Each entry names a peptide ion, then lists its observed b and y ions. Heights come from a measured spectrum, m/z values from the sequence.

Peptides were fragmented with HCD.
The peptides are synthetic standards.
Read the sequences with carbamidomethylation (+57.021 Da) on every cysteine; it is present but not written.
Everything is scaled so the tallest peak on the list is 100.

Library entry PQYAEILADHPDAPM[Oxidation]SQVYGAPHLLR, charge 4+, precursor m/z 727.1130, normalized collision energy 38
175.12 20 <y_1>
226.12 94 <b_2>
269.68 16 <y_4 2+>
288.20 9 <y_2>
318.20 37 <y_5 2+>
353.72 5 <y_6 2+>
382.23 6 <y_7 2+>
389.18 28 <b_3>
401.29 17 <y_3>
460.22 11 <b_4>
463.76 13 <y_8 2+>
513.30 1 <y_9 2+>
538.35 14 <y_4>
569.78 4 <b_10 2+>
589.26 25 <b_5>
635.40 79 <y_5>
675.82 13 <b_12 2+>
702.35 20 <b_6>
706.44 13 <y_6>
711.34 74 <b_13 2+>
742.89 2 <y_13 2+>
759.86 2 <b_14 2+>
763.46 90 <y_7>
815.43 6 <b_7>
833.38 10 <b_15 2+>
876.90 2 <b_16 2+>
886.47 5 <b_8>
926.52 100 <y_8>
940.93 2 <b_17 2+>
1001.49 5 <b_9>
1025.59 34 <y_9>
1138.55 6 <b_10>
1153.65 3 <y_10>
1240.68 6 <y_11>
1421.67 6 <b_13>

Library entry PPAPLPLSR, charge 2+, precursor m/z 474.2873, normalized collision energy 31
175.12 5 <y_1>
195.11 12 <b_2>
236.65 4 <y_4 2+>
262.15 1 <y_2>
266.15 18 <b_3>
293.19 1 <y_5 2+>
341.72 37 <y_6 2+>
363.20 1 <b_4>
375.24 1 <y_3>
377.23 5 <y_7 2+>
425.76 23 <y_8 2+>
472.29 50 <y_4>
476.29 4 <b_5>
585.37 7 <y_5>
682.42 100 <y_6>
686.42 1 <b_7>
753.46 37 <y_7>
773.46 1 <b_8>
850.51 68 <y_8>

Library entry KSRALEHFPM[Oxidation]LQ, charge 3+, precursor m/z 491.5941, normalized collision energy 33
147.08 100 <y_1>
260.16 17 <y_2>
343.20 2 <b_6 2+>
372.24 1 <b_3>
411.73 18 <b_7 2+>
485.27 61 <b_8 2+>
533.79 25 <b_9 2+>
551.27 2 <y_9 2+>
556.36 1 <b_5>
607.31 79 <b_10 2+>
663.85 13 <b_11 2+>
685.40 4 <b_6>
822.46 6 <b_7>
969.53 13 <b_8>